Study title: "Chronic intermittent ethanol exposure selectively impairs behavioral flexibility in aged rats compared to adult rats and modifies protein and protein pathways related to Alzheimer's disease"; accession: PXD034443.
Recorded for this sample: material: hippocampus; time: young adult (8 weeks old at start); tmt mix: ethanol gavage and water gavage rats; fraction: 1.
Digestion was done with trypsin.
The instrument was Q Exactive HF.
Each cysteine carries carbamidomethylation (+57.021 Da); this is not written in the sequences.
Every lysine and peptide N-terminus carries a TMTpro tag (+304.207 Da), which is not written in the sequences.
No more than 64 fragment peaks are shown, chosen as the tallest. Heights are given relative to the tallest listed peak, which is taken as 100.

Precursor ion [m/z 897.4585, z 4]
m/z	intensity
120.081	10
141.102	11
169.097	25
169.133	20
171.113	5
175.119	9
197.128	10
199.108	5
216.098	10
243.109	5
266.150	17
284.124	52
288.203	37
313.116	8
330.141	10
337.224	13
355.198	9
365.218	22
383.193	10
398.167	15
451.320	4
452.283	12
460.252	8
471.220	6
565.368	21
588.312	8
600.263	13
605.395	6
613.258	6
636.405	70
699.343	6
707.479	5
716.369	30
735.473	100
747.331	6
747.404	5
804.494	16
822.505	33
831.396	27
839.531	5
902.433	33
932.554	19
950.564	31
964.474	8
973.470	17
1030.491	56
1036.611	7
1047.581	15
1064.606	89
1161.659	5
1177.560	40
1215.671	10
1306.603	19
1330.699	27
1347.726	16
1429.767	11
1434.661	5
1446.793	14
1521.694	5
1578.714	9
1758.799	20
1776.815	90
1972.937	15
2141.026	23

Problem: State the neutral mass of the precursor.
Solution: Mass (neutral) 3585.805 Da, computed as (m/z − 1.00728) × 4.

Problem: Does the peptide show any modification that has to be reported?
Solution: None.

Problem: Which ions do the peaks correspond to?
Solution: {"b4+": 735.473, "y17+": 1776.815, "b7+": 1064.606, "b3+": 636.405, "y10+": 1030.491, "int. PAD": 284.124, "y11+": 1177.560, "y2+": 288.203, "b5+": 822.505, "y8+": 902.433, "b6+": 950.564, "y6+": 716.369, "y7+": 831.396, "b10-NH3+": 1330.699, "int. PA": 169.097, "y21+": 2141.026, "int. VPAP": 365.218, "b2+": 565.368, "int. VP-CO": 169.133, "y17-H2O+": 1758.799, "y12+": 1306.603, "b6-H2O+": 932.554, "y9+": 973.470, "int. PAP": 266.150, "b10+": 1347.726, "b5-H2O+": 804.494, "b7-NH3+": 1047.581, "y19+": 1972.937, "int. NPAD": 398.167, "b11+": 1446.793, "int. PTGSQE": 600.263, "b1+": 452.283, "b11-NH3+": 1429.767, "int. PA-CO": 141.102, "imm(F)": 120.081, "int. SQ": 216.098, "b9-NH3+": 1215.671, "int. PADV": 383.193, "int. VP": 197.128, "int. SQN": 330.141, "y15+": 1578.714, "y1+": 175.119, "int. VPTG": 355.198, "y4+": 460.252, "y5+": 588.312, "a7+": 1036.611, "int. PTGSQ": 471.220, "y6-NH3+": 699.343, "y13+": 1434.661, "int. QN": 243.109, "a4+": 707.479, "y14+": 1521.694, "b8+": 1161.659, "int. PT": 199.108, "int. AV": 171.113}

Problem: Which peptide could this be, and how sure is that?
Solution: FLAVSQNPADVPAPVPTGSQEFGAADQQGDLR
Estimated probability: 0.99